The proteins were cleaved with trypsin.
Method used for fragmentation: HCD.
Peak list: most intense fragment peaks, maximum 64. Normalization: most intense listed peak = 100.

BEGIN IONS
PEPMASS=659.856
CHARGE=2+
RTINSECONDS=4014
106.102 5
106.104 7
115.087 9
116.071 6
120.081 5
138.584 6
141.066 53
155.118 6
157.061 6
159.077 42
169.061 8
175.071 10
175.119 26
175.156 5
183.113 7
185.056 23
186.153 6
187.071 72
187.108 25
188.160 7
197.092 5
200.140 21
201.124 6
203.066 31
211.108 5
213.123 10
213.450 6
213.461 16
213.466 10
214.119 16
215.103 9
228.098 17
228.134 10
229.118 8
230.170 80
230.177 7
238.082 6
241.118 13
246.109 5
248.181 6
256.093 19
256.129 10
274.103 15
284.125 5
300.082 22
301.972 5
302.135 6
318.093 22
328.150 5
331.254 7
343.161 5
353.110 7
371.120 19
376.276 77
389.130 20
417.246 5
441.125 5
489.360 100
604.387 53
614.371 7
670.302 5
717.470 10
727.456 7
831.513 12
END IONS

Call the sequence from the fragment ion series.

Precursor at m/z 659.856 and 2+, hence neutral mass 1317.697 Da.

y series from the C-terminal end, starting value H2O + H+ (19.018):
y1 376.276: +357.258 = K(+229.16)
y2 489.360: +113.084 = L/I
y3 604.387: +115.027 = D
y4 717.470: +113.083 = L/I
y5 831.513: +114.043 = N
From the last y ion to the whole peptide (MH+): 487.19 = unidentified residues

For the b series, read from the N-terminus and start from a proton (1.007):
b(n) 187.071: +186.064 = maybe W, or A + D, or E + G; order not shown
b(n) 274.103: +87.032 = S
b(n) 389.130: +115.027 = D

Across the two ladders, b 389.130 to the complement of y 831.513: 99.07 = V

Sequence with mass gaps: {186.064}SDVNLDLK(+229.16). Each L may be isoleucine.

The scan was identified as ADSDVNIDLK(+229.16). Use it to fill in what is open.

- AD: calculated 186.064, observed 186.064
The peptide's calculated mass is 1317.698 Da.

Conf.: 0.99
Assignments:
  159.077 a2
  169.061 b2-H2O
  175.071 internal DS-CO
  185.056 internal DS-H2O
  187.071 b2
  187.108 internal DV-CO
  200.140 internal NI-CO
  201.124 internal ID-CO
  203.066 internal DS
  214.119 internal VN
  215.103 internal DV
  228.134 internal NI
  229.118 internal ID
  230.170 whole tag
  246.109 a3
  256.093 b3-H2O
  274.103 b3
  284.125 internal SDV-H2O
  300.082 internal DSD-H2O
  302.135 internal SDV
  318.093 internal DSD
  343.161 internal NID
  371.120 b4-H2O
  376.276 y1
  389.130 b4
  489.360 y2
  604.387 y3
  717.470 y4
  831.513 y5